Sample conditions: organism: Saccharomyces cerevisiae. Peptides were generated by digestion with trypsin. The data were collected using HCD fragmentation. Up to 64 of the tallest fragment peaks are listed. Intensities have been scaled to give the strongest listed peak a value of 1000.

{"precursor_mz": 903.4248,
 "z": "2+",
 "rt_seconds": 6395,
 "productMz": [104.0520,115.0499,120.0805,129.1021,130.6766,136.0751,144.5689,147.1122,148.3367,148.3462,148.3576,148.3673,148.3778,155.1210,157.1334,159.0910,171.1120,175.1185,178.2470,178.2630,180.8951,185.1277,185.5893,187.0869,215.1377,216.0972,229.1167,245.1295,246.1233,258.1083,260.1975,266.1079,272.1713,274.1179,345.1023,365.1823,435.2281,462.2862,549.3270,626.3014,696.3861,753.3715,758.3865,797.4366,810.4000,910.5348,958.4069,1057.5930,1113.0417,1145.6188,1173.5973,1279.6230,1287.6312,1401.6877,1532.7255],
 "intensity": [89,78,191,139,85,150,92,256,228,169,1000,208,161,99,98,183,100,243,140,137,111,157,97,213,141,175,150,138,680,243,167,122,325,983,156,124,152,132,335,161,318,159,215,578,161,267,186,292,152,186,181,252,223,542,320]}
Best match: SWMNDDFITFSTTIK, almost certain, 99%
Modifications: none
Intensity explained: 47%
Peak assignments: 104.0520 -> imm(M), 120.0805 -> imm(F), 129.1021 -> y1-H2O, 147.1122 -> y1, 159.0910 -> imm(W), 215.1377 -> IT internal, 246.1233 -> a2, 260.1975 -> y2, 274.1179 -> b2, 345.1023 -> NDD internal, 462.2862 -> y4, 549.3270 -> y5, 696.3861 -> y6, 797.4366 -> y7, 910.5348 -> y8, 1057.5930 -> y9, 1287.6312 -> y11, 1401.6877 -> y12, 1532.7255 -> y13